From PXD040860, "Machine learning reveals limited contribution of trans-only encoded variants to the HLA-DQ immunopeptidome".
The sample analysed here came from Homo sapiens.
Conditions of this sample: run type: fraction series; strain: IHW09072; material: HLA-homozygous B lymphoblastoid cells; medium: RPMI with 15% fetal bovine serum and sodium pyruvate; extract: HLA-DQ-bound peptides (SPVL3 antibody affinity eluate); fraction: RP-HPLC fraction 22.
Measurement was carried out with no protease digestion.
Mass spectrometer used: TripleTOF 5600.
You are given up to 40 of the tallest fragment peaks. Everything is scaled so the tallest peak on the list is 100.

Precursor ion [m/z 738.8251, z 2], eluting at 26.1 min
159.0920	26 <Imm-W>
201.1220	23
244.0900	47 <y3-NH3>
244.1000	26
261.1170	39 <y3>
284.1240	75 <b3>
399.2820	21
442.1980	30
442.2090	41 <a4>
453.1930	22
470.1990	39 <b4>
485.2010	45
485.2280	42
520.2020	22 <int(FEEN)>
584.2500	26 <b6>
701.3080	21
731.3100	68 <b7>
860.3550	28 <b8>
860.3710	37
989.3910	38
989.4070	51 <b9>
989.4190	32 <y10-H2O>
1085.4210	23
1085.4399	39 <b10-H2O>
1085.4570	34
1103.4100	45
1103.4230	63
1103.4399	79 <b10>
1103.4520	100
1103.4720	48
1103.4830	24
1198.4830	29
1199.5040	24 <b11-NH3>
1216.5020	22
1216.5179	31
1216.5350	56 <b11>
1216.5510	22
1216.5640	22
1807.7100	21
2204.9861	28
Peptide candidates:
1. GPEWGGFEENIQGG, 99%
Monoisotopic mass: 1475.6317 Da; Bonds covered: 8 of 13; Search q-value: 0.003; Protein match: Protein YIPF3 (YIPF3, Q9GZM5); Residues: 16-29; Neutral mass: 1475.636 Da; Order not fixed by the main ion series: G1-E3, Q12-G14